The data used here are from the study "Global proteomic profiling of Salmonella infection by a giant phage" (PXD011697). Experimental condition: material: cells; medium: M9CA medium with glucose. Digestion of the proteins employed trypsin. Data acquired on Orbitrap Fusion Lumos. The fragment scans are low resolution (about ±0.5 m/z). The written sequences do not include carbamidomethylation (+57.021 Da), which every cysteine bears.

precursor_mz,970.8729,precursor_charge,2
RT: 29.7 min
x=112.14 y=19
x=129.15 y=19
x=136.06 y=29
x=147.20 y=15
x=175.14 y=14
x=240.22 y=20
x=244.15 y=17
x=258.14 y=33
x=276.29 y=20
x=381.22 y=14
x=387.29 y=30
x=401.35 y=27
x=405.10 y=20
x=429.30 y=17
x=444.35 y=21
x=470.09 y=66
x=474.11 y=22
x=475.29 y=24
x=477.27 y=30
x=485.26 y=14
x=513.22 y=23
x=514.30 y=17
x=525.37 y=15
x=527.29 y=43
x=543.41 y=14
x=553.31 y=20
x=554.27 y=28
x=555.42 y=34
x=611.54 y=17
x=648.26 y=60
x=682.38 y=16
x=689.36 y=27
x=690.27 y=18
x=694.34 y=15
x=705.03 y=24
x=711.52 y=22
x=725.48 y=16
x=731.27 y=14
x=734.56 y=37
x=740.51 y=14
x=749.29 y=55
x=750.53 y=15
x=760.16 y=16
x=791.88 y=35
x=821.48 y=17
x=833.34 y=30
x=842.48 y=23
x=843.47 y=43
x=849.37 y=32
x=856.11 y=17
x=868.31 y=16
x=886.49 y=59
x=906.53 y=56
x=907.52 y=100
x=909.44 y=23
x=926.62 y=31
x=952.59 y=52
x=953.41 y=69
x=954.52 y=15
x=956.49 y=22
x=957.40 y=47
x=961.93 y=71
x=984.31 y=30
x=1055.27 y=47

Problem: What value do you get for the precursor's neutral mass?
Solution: M = (m/z − 1.00728) × 2 = 1939.731 Da.

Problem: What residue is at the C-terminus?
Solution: It is lysine (K).

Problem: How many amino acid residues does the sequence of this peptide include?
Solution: 18 residues long.

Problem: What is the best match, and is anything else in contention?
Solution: GADDDEDEHAHTGADEEK [0.99]

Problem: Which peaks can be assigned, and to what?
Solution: 147.20 y1; 405.10 y3; 648.26 y6; 749.29 y7; 886.49 y8; 957.40 y9; 734.56 y13^2+; 791.88 y14^2+; 849.37 y15^2+; 244.15 b3; 474.11 b5; 984.31 b9; 1055.27 b10; 833.34 b16^2+; 731.27 y7-H2O; 868.31 y8-H2O; 129.15 b2 or y1-H2O; 961.93 parent-H2O^2+

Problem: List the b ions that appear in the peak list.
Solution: b3, b5, b9, b10 and b16.

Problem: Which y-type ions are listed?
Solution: y1, y3, y6, y7, y8, y9, y13, y14 and y15.

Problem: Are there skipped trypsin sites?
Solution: No missed cleavages.